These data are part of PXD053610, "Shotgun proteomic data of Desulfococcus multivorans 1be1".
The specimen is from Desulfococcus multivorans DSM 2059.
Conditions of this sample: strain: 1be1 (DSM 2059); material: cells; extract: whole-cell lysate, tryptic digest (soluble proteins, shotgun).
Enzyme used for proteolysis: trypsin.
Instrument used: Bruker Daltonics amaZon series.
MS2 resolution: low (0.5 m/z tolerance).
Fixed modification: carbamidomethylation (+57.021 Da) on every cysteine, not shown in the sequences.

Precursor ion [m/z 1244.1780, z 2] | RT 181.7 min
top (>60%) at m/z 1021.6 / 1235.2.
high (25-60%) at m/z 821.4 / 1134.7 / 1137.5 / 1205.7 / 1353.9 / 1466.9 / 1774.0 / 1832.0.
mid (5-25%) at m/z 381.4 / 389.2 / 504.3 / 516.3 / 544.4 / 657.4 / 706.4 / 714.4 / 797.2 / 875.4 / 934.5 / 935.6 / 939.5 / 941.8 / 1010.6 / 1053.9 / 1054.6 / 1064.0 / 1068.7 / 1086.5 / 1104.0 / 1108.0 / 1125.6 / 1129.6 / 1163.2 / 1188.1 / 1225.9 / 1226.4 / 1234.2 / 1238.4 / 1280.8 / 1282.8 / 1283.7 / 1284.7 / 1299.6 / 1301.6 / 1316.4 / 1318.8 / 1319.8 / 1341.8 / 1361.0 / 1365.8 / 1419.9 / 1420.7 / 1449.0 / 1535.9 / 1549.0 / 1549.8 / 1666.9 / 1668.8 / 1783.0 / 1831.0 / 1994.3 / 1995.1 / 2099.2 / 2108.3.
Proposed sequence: IPAVLYGPGAETLALSIDTTDLEK [99%]
Modifications: none | Chemical formula: C112H183N25O38 | Error: +10.4 ppm | Intensity explained: 68% | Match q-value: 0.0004 | Source protein: Large ribosomal subunit protein bL25 (rplY, S7UK40) | Location: 28-51 | Observed mass: 2486.341 Da
Marked peaks:
389.2,y(3)
504.3,y(4)
706.4,y(6)
821.4,y(7)
934.5,y(8)
1021.6,y(9)
1134.7,y(10)
1205.7,y(11)
1318.8,y(12)
1419.9,y(13)
1549.0,y(14)
1774.0,y(17)
1831.0,y(18)
1994.3,y(19)
1104.0,y(21)^2
381.4,b(4)
657.4,b(6)
714.4,b(7)
939.5,b(10)
1068.7,b(11)
1282.8,b(13)
1353.9,b(14)
1466.9,b(15)
1666.9,b(17)
2099.2,b(21)
1449.0,b(15)-18
1535.9,b(16)-18
1235.2,p-18^2
1420.7,y(13) iso1
1995.1,y(19) iso1